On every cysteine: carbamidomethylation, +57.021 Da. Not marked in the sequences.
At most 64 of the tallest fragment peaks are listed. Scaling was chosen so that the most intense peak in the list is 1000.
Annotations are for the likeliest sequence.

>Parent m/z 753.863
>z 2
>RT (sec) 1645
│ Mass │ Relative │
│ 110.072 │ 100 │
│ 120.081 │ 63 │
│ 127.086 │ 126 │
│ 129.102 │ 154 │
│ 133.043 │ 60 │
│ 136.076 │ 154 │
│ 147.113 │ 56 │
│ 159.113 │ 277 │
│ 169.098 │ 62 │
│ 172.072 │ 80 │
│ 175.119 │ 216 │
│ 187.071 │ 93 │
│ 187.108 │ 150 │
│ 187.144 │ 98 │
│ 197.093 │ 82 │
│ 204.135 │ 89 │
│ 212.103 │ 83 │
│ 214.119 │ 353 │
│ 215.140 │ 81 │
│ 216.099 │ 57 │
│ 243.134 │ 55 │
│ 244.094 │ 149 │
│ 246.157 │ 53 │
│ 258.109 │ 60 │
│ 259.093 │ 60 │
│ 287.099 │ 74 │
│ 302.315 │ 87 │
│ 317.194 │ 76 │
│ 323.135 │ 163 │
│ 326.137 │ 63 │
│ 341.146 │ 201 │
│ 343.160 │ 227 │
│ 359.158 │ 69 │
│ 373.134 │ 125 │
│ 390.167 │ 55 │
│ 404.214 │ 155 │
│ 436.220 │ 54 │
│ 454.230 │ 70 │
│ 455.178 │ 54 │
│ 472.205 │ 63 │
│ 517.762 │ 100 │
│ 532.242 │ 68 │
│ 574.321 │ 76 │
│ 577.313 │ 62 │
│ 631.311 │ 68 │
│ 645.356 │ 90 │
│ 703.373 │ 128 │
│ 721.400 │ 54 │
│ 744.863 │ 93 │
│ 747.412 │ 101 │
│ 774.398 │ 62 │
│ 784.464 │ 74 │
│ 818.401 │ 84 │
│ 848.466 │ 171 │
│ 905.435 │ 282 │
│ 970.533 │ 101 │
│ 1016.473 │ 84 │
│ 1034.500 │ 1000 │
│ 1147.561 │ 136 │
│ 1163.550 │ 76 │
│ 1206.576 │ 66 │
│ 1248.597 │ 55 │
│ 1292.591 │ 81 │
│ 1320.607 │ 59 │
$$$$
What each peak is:
ion	m/z
a(2)	159.113
y(1)	175.119
b(4)-NH3	341.146
y(8)	848.466
b(2)	187.108
y(10)-CH4SO	970.533
y(7)	747.412
y(10)(2+)	517.762
parent-H2O(2+)	744.863
y(3)	317.194
int(NGD)	287.099
y(8)-CH4SO	784.464
y(12)	1206.576
y(5)	577.313
b(2)-H2O	169.098
y(13)	1320.607
y(2)	246.157
Candidate peptides:
#1 SVNGDGETGLM[Oxidation]IAAR - confident, 98%
Chemical formula: C60H103N19O24S; Calculated mass: 1505.7144 Da; Share of listed intensity explained: 26%; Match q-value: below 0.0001; Measured neutral mass: 1505.711 Da; Residues the ladder does not order: S1-V2, G4-D5, G6-E7, G9-L10, M11-I12
Likely co-fragmented peptide: VNEEPYEAAVAEGK (2+), giving y(1) 147.113, y(2) 204.135, b(2) 214.119, b(3) 343.160, y(4) 404.214, b(4) 472.205, y(6) 574.321, y(7) 645.356, y(8) 774.398, y(11) 1163.550

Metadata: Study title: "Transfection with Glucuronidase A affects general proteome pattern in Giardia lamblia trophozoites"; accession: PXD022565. The sample comes from Giardia duodenalis assemblage B. The sample: strain: WBC6; material: trophozoites; genotype: wild type (untransfected); medium: modified TYI-S-33. Cleavage enzyme: trypsin. Acquisition details: instrument Q Exactive HF, fragmentation HCD.